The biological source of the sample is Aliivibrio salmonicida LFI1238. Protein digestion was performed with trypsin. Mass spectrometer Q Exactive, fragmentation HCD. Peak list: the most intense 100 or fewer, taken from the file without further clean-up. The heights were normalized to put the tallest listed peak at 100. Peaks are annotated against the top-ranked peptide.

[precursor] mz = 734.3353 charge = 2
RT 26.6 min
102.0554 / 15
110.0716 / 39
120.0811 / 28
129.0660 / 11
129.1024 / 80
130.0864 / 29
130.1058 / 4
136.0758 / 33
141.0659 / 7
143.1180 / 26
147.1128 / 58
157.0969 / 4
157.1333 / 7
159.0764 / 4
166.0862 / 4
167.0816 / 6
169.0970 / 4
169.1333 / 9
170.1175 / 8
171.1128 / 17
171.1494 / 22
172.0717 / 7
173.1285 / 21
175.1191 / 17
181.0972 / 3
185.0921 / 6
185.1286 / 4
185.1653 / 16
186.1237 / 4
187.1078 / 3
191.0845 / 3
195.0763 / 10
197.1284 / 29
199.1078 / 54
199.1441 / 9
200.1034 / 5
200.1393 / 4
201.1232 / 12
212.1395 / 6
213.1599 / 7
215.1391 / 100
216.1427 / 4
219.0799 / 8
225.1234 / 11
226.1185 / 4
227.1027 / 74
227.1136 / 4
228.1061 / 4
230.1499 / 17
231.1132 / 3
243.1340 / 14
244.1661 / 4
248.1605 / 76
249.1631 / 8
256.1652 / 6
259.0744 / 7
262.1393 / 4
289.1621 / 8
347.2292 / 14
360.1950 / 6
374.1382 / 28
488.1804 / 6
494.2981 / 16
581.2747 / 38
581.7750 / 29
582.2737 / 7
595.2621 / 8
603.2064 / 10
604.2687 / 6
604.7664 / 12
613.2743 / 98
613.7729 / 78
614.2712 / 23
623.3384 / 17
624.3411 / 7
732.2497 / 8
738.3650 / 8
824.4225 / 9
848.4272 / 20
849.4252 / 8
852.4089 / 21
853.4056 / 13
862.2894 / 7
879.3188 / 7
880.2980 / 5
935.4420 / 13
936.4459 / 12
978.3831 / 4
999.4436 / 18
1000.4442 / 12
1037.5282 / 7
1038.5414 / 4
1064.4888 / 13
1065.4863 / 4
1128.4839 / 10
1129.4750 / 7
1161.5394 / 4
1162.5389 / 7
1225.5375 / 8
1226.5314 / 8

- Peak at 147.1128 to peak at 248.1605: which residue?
  Peak-to-peak difference 101.0477; matches threonine (T), residue mass 101.0477.

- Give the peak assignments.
  a2 215.1391, y10++ 613.2743, y1-H2O 129.1024, y10++ isotope 613.7729, y2 248.1605, y1 147.1128, y10-CH4SO++ 581.2747, y1-NH3 130.0864, y10-CH4SO++ isotope 581.7750, PEM(+15.99) internal 374.1382, immonium F 120.0811, y10++ 2nd isotope 614.2712, y7 852.4089, y8 999.4436, y5 623.3384, y2-H2O 230.1499, y4 494.2981, a1 102.0554, y3 347.2292, b2 243.1340, y9-CH4SO 1064.4888, y8-CH4SO 935.4420, y7 isotope 853.4056, y10-NH3++ 604.7664, y8 isotope 1000.4442, y8-CH4SO isotope 936.4459, b2-H2O 225.1234, PEM(+15.99)ND internal 603.2064, y9 1128.4839, y10 isotope 1226.5314, y6 738.3650, y10 1225.5375, PEM(+15.99)NDE internal 732.2497, y2 isotope 249.1631, y5 isotope 624.3411, y10-CH4SO++ 2nd isotope 582.2737, y10-H2O++ 604.2687, PEM(+15.99)N internal 488.1804, a2 isotope 216.1427, y1-H2O isotope 130.1058, y9-CH4SO isotope 1065.4863, y10-CH4SO 1161.5394

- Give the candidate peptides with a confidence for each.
  ELPEM(+15.99)NDEFVTK, very high, 99%

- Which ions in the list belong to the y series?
  y1, y2, y3, y4, y5, y6, y7, y8, y9 and y10.

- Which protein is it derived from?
  Trigger factor (tig, B6EHK2), residues 244 to 255.

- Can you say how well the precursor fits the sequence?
  Theoretical m/z 734.3372; mass error -2.6 ppm.

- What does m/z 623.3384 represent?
  The annotation at m/z 623.3384 is y5, which stands for the last 5 residues (EFVTK), charge 1+.